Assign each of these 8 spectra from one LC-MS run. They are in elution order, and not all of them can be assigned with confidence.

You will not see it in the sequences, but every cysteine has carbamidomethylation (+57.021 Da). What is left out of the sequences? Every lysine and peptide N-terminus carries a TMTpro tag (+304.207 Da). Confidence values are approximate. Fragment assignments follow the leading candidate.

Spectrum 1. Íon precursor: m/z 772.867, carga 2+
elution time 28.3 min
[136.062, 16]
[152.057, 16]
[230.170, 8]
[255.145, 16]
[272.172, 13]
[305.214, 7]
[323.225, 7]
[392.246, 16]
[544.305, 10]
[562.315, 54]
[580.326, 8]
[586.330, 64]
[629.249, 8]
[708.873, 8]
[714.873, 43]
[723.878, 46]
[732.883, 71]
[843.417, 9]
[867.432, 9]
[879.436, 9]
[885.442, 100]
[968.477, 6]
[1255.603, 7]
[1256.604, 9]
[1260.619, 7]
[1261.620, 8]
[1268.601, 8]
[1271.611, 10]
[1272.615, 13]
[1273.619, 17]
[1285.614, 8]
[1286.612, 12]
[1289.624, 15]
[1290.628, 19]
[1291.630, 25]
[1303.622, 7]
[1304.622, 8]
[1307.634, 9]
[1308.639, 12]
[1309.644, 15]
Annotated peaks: 272.172 = y2 +PR, 586.330 = y5 +INS, 885.442 = y8 +PSD, 392.246 = b1 +S, 255.145 = y2-NH3, 867.432 = y8-H2O, 968.477 = y9-H3PO4, 562.315 = b3-H3PO4, 1272.615 = b10-H3PO4, 723.878 = parent-H3PO4^2+, 305.214 = whole tag, 1273.619 = b10-H3PO4 M+1
Possible identities:
#1 SST[Phospho]PSDINSPR - 0.80
#2 SS[Phospho]TPSDINSPR - 0.05
#3 SSTPS[Phospho]DINSPR - 0.05
Protein: Kazrin (KAZN, Q674X7); Species: Homo sapiens

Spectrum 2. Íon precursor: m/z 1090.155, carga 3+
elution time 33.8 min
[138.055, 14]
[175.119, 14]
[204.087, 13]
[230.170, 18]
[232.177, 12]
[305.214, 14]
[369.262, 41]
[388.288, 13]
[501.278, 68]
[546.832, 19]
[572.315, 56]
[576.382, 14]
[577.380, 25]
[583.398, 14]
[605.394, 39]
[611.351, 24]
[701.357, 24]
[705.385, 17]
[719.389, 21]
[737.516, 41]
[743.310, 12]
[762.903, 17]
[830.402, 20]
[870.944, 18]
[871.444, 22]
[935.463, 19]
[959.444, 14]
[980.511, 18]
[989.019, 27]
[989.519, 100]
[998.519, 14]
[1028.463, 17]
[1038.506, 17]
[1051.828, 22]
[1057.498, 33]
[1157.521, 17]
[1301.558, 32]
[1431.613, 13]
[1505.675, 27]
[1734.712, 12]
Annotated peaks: 175.119 = y1 +R, 501.278 = y5, 572.315 = y6 +A, 701.357 = y7 +E, 830.402 = y8 +E, 959.444 = y9 +E, 737.516 = b1 +K, 369.262 = b1^2+, 546.832 = b4^2+ +PEE, 611.351 = b5^2+ +E, 719.389 = b7^2+ +SE, 762.903 = b8^2+ +S, 870.944 = b10^2+ +SE, 935.463 = b11^2+ +E, 1028.463 = y10-H3PO4, 1301.558 = y13-H3PO4, 1057.498 = parent-H3PO4^3+, 305.214 = whole tag, 871.444 = b10^2+ M+1
Possible identities:
#1 KPEEESESSEEGSES[Phospho]EEEAPAGTR - 0.98
Mods: phosphorylation on S15; Calculated monoisotopic mass: 3267.4437 Da; Bond coverage: 13 of 23; Protein: Treacle protein (TCOF1, Q13428); Species: Homo sapiens

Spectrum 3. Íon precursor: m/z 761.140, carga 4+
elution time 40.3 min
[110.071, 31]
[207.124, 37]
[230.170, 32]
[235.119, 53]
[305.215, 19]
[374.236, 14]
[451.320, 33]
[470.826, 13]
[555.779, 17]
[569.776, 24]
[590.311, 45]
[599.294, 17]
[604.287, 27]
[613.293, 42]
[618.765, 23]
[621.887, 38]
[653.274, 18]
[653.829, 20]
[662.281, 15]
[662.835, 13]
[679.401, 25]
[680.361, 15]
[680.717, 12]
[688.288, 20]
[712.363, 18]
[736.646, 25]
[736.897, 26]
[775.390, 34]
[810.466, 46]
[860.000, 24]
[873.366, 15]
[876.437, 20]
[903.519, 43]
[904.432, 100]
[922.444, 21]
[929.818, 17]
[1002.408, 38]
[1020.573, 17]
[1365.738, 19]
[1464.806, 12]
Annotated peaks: 451.320 = y1 +K, 470.826 = y3^2+ +GK, 621.887 = y6^2+ +TSN, 679.401 = y7^2+ +D, 810.466 = y9^2+ +VY, 860.000 = y10^2+ +V, 903.519 = y11^2+ +S, 1020.573 = y13^2+ +PH, 680.717 = y13^3+, 688.288 = b3 +S[Phospho]TD, 873.366 = b5 +GQ, 1002.408 = b6 +E, 618.765 = b8^2+ +PH, 662.281 = b9^2+ +S, 590.311 = b3-H3PO4, 775.390 = b5-H3PO4, 904.432 = b6-H3PO4, 569.776 = b8-H3PO4^2+, 613.293 = b9-H3PO4^2+, 653.274 = b9-H2O^2+, 712.363 = b11-H3PO4^2+, 736.646 = parent-H3PO4^4+, 207.124 = internal PH-CO, 235.119 = internal PH, 110.071 = immonium H, 305.215 = whole tag, 736.897 = parent-H3PO4^4+ M+1
Possible identities:
#1 S[Phospho]TDGQEPHSVVYDTSNGKK - 0.95
#2 ST[Phospho]DGQEPHSVVYDTSNGKK - 0.05
Mods: phosphorylation on S1; Calculated monoisotopic mass: 3040.5324 Da; Bond coverage: 10 of 18; Protein: Cordon-bleu protein-like 1 (COBLL1, Q53SF7); Species: Homo sapiens

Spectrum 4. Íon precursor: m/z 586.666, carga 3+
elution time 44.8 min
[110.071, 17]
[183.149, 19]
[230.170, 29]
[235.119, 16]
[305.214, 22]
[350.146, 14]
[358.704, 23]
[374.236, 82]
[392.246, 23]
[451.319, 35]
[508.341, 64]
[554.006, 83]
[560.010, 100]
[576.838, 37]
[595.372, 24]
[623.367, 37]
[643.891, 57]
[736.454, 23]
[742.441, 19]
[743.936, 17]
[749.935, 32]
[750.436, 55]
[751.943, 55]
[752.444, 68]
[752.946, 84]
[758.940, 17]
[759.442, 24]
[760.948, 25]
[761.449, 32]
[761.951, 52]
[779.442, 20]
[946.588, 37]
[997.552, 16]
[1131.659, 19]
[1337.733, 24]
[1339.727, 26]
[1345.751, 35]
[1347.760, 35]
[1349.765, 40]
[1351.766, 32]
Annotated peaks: 451.319 = y1 +K, 508.341 = y2 +G, 623.367 = y3 +D, 736.454 = y4 +L, 946.588 = y6 +PI, 643.891 = y9^2+ +PSR, 576.838 = b8-H3PO4^2+, 554.006 = parent-H3PO4^3+, 305.214 = whole tag
Possible identities:
#1 S[Phospho]PSRPILDGK - 0.95
#2 SPS[Phospho]RPILDGK - 0.05
Mods: phosphorylation on S1; Calculated monoisotopic mass: 1756.9734 Da; Bond coverage: 6 of 9; Protein: Oligophrenin-1 (OPHN1, O60890); Species: Homo sapiens

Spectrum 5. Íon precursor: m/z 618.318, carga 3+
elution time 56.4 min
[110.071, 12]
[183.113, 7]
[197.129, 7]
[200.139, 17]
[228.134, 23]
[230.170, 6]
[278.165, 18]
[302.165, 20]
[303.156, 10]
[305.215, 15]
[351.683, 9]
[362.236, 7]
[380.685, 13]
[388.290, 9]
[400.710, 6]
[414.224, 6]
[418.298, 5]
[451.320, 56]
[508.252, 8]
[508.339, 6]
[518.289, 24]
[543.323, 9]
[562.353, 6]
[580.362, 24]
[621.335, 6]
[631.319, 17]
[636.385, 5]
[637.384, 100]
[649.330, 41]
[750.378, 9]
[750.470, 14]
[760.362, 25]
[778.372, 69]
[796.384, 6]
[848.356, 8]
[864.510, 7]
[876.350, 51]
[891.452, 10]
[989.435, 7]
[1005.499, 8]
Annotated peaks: 451.320 = y1 +K, 580.362 = y2 +E, 637.384 = y3 +G, 750.470 = y4 +L, 864.510 = y5 +N, 362.236 = b1 +G, 876.350 = b5, 989.435 = b6 +I, 562.353 = y2-H2O, 518.289 = b3-H3PO4, 649.330 = b4-H3PO4, 778.372 = b5-H3PO4, 891.452 = b6-H3PO4, 1005.499 = b7-H3PO4, 848.356 = a5, 200.139 = internal IN-CO, 228.134 = internal IN, 305.215 = whole tag
Possible identities:
#1 GSS[Phospho]MEINLGEK - 0.70
#2 GS[Phospho]SMEINLGEK - 0.25
Protein: Cation channel sperm-associated auxiliary subunit zeta (CATSPERZ, Q9NTU4); Species: Homo sapiens

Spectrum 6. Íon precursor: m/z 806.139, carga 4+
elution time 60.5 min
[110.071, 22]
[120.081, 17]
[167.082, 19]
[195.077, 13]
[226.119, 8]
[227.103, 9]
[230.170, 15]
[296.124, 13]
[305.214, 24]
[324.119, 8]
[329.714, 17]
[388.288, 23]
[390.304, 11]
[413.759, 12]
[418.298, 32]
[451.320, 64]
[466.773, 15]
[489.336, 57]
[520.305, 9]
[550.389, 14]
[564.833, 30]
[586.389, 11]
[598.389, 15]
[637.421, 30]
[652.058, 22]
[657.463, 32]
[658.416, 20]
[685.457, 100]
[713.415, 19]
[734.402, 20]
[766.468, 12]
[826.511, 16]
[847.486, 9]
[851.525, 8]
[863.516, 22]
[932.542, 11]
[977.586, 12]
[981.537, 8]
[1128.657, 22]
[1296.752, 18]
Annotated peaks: 451.320 = y1 +K, 598.389 = y2 +F, 713.415 = y3 +D, 413.759 = y4^2+ +I, 520.305 = b2 +NT, 734.402 = b4 +VD, 847.486 = b5 +L, 110.071 = immonium H, 120.081 = immonium F, 305.214 = whole tag
Possible identities:
#1 NTVDLVTTCHIHS[Phospho]SSDDEIDFK - 0.20
#2 NTVDLVT[Phospho]TCHIHSSSDDEIDFK - 0.20
#3 NTVDLVTTCHIHSS[Phospho]SDDEIDFK - 0.20
#4 NTVDLVTTCHIHSSS[Phospho]DDEIDFK - 0.20

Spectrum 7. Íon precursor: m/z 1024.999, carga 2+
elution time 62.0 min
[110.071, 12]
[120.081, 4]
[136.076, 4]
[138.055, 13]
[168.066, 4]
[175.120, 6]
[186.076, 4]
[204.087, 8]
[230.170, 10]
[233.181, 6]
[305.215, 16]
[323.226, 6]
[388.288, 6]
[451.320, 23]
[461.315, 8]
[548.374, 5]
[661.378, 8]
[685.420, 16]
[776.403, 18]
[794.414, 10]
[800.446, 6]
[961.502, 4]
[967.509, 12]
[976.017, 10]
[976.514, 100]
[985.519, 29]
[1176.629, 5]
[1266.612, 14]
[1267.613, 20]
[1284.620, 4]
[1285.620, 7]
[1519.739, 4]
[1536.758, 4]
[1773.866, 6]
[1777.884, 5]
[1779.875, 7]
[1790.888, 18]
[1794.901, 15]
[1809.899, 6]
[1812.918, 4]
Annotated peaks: 451.320 = y1 +K, 685.420 = y3 +SF, 800.446 = y4 +D, 461.315 = b1 +R, 661.378 = b3-H3PO4, 776.403 = b4-H3PO4, 1266.612 = b8-H3PO4, 976.017 = parent-H3PO4^2+, 120.081 = immonium F, 305.215 = whole tag, 1267.613 = b8-H3PO4 M+1
Possible identities:
#1 RMS[Phospho]DEFVDSFK - 0.90
Mods: phosphorylation on S3; Calculated monoisotopic mass: 2047.9935 Da; Bond coverage: 4 of 10; Protein: Bcl2-associated agonist of cell death (BAD, Q92934); Species: Homo sapiens

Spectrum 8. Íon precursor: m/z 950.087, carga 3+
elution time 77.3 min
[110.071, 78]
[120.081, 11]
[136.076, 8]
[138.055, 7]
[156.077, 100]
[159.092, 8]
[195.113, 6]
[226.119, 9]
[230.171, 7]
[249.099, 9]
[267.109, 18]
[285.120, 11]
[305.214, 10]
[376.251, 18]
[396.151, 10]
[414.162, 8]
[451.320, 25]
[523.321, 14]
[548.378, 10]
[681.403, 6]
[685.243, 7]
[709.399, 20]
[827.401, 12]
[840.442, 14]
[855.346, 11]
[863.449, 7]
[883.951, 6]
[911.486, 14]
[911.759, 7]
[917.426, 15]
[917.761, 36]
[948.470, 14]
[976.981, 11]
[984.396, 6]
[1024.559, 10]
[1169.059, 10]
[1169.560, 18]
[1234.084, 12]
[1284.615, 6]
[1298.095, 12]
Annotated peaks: 156.077 = y1 +H, 285.120 = y2 +E, 414.162 = y3 +E, 376.251 = b1 +A, 523.321 = b2 +F, 709.399 = b3 +W, 840.442 = b4 +M, 911.486 = b5 +A, 1024.559 = b6 +I, 827.401 = b12^2+, 883.951 = b13^2+ +I, 948.470 = b14^2+ +E, 976.981 = b15^2+ +G, 267.109 = y2-H2O, 396.151 = y3-H2O, 685.243 = y6-H3PO4, 855.346 = y8-H3PO4, 984.396 = y9-H3PO4, 1169.059 = b19-H3PO4^2+, 1298.095 = b21-H3PO4^2+, 681.403 = a3, 917.426 = parent-H3PO4^3+, 110.071 = immonium H, 120.081 = immonium F, 159.092 = immonium W, 305.214 = whole tag, 917.761 = parent-H3PO4^3+ M+1, 1169.560 = b19-H3PO4^2+ M+1
Possible identities:
#1 AFWMAIGGDRDEIEGLS[Phospho]SDEEH - 0.50
#2 AFWMAIGGDRDEIEGLSS[Phospho]DEEH - 0.45
Protein: Alpha- and gamma-adaptin-binding protein p34 (AAGAB, Q6PD74); Species: Homo sapiens

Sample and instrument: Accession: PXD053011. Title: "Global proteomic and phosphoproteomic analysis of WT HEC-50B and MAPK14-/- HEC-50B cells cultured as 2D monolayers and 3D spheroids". Material from Homo sapiens was analysed. CSK lysis, reduction/alkylation, LysC/trypsin digestion, TMTpro 16plex labelling, pooling, high pH reversed-phase fractionation, Fe-NTA phosphopeptide enrichment; nanoLC on Aurora C18, 100 min gradient, Orbitrap Exploris 480 turboTMTpro, HCD. The sample: strain: HEC-50B; material: cells; time: 12 days culture; extract: phosphopeptides (Fe-NTA enrichment); mixed conditions: wild type and MAPK14 knockout, 2D monolayer and 3D spheroid; fraction: 4. Digestion enzyme: trypsin. For these measurements the instrument was Orbitrap Exploris 480 and fragmentation was done by HCD.